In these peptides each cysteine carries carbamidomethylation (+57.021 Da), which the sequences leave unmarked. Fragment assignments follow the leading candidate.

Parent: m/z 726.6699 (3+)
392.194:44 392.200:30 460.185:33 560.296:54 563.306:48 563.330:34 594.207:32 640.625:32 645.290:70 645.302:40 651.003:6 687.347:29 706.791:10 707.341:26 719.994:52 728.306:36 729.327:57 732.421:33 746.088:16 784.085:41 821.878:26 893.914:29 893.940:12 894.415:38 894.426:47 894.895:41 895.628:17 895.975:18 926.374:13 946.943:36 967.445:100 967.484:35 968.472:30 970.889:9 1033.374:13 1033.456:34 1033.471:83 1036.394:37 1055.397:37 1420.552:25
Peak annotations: y7+ = 926.374 | y15++ = 893.914 | y16++ = 967.445 | y16+++ = 645.302 | b3+ = 392.200 | y15++ isotope = 894.415
Peptide call: LMFPVEHGVIEDWM[+15.9949]AMEK (confidence 0.25) / LMFPVEHGVIEDWMAM[+15.9949]EK (confidence 0.10)
Same sequence; the site is what is uncertain.

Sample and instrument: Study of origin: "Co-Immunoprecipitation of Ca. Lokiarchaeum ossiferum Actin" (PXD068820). Material from Candidatus Lokiarchaeum ossiferum was analysed. The study asks which proteins interact with the archaeal actin homologue (Lokiactin) in the Asgard archaeon Candidatus Lokiarchaeum ossiferum, as part of work on actin-dependent protrusion dynamics and crawling motility. Formaldehyde-crosslinked enrichment cultures were lysed, and Lokiactin complexes were immunoprecipitated with an anti-Lokiactin antibody, with IgG beads as the negative control, in replicate pull-downs. Conditions of this sample: material: formaldehyde-crosslinked cell lysate; treatment: anti-Lokiactin antibody pull-down; extract: immunoprecipitation, on-bead digest. The peptides come from proteins digested with trypsin. Tandem mass spectra were obtained on timsTOF HT.